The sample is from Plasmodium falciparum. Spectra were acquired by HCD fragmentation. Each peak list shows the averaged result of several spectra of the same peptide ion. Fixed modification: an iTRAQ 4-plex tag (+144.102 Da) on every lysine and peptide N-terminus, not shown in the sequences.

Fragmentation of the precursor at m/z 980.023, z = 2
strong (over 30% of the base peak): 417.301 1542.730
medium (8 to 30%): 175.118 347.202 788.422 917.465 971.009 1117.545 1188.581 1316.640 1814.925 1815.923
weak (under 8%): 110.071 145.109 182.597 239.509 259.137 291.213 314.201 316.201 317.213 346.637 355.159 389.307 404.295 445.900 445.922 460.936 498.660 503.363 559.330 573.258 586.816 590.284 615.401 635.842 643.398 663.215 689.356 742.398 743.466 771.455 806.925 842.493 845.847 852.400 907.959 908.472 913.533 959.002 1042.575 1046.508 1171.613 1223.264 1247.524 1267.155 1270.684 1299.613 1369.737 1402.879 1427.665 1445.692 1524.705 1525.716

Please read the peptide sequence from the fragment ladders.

From precursor m/z 980.023 and charge 2+, the neutral mass comes to 1958.031 Da.

Reading from the C-terminal end, the y series starts at water plus a proton (19.018):
y1 175.118: +156.100 = R
y3 347.202: +172.084 = a gap, perhaps A + T
y5 590.284: +243.082 = a gap, perhaps D + Q, or E + N, or G + W
y6 689.356: +99.072 = V
y7 788.422: +99.066 = V
y8 917.465: +129.043 = E
y9 1046.508: +129.043 = E
y10 1117.545: +71.037 = A
y11 1188.581: +71.036 = A
y12 1316.640: +128.059 = Q
y13 1445.692: +129.052 = E
y14 1542.730: +97.038 = P
Intact peptide (MH+) less the final y ion: 416.31 = K(+144.10) with the terminal +144.10

b ions, from the N-terminus, starting at a proton (1.007):
b1 417.301: +416.294 = K(+144.10) with the terminal +144.10
b3 643.398: +226.097 = a gap, perhaps E + P
b4 771.455: +128.057 = Q
b5 842.493: +71.038 = A
b6 913.533: +71.040 = A
b7 1042.575: +129.042 = E
b8 1171.613: +129.038 = E
b9 1270.684: +99.071 = V
b10 1369.737: +99.053 = V

That gives KPEQAAEEVV[243.082][172.084]R; these steps do not settle the rest.

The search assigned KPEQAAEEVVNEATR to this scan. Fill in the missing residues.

Gap 243.082 -> NE (243.086)
Gap 172.084 -> AT (172.085)
The peptide's calculated mass is 1958.031 Da.

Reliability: almost certain
Peak labels: {"whole tag": 145.109, "y1": 175.118, "y2-NH3": 259.137, "y3": 347.202, "internal PEQ": 355.159, "a1": 389.307, "b1": 417.301, "y5-NH3": 573.258, "y5": 590.284, "a3": 615.401, "b9(2+)": 635.842, "b3": 643.398, "y6": 689.356, "b11(2+)": 742.398, "a4": 743.466, "b4": 771.455, "y7": 788.422, "b12(2+)": 806.925, "b5": 842.493, "b6": 913.533, "y8": 917.465, "precursor-H2O(2+)": 971.009, "b7": 1042.575, "y9": 1046.508, "y10": 1117.545, "b8": 1171.613, "y11": 1188.581, "b9": 1270.684, "y12-NH3": 1299.613, "y12": 1316.640, "b10": 1369.737, "y13-H2O": 1427.665, "y13": 1445.692, "y14-NH3": 1525.716, "y14": 1542.730}